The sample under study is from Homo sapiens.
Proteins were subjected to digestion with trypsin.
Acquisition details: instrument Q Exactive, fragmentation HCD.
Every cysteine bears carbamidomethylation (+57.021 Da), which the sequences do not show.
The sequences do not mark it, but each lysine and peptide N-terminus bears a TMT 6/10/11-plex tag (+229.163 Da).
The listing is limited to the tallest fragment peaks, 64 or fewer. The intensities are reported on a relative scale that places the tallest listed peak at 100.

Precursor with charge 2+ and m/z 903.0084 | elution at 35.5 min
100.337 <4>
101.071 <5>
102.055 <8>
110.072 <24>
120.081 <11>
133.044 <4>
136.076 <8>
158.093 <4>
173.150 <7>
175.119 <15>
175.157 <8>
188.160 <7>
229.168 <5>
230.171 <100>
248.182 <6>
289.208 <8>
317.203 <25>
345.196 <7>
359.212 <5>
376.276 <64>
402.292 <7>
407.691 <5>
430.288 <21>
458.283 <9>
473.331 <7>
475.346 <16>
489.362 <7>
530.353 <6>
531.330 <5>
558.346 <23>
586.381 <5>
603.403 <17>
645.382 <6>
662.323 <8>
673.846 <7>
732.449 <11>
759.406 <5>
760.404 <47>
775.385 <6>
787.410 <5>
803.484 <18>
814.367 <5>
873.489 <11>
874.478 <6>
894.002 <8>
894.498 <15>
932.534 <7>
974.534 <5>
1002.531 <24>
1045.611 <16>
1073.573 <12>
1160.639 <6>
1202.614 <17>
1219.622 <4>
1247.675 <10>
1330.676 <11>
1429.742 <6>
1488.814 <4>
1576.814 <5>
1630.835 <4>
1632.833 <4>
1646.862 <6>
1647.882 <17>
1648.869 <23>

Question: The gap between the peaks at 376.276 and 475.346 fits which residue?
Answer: A difference of 99.070 is observed; it matches valine (V), residue mass 99.068.

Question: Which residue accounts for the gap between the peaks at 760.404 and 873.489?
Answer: They sit 113.085 apart, and that matches leucine or isoleucine (L/I) (residue mass 113.084).

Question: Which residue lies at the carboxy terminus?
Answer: Lysine, K.

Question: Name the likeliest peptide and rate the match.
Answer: SLQSDLEAEQVK, probability 99%

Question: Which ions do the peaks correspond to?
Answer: [(230.171, "tag ion"), (376.276, "y1"), (760.404, "b5"), (317.203, "b1"), (1002.531, "b7"), (558.346, "b3"), (430.288, "b2"), (803.484, "y5"), (603.403, "y3"), (1202.614, "b9"), (1045.611, "y7"), (475.346, "y2"), (894.498, "precursor-NH3²⁺"), (1073.573, "b8"), (873.489, "b6"), (1330.676, "b10"), (732.449, "y4"), (1247.675, "y9"), (894.002, "precursor-H2O²⁺"), (102.055, "immonium E"), (289.208, "a1"), (932.534, "y6"), (402.292, "a2"), (1429.742, "b11"), (530.353, "a3"), (645.382, "b4"), (1160.639, "y8"), (974.534, "a7"), (101.071, "immonium Q"), (586.381, "y3-NH3"), (1488.814, "y11")]

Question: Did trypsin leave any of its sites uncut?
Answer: None.

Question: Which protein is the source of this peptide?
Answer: Utrophin (UTRN, P46939), residues 465 to 476.

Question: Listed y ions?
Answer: y1, y2, y3, y4, y5, y6, y7, y8, y9 and y11.

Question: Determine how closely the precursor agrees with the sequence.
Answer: Calculated m/z 903.0065 implies an error of +2.1 ppm.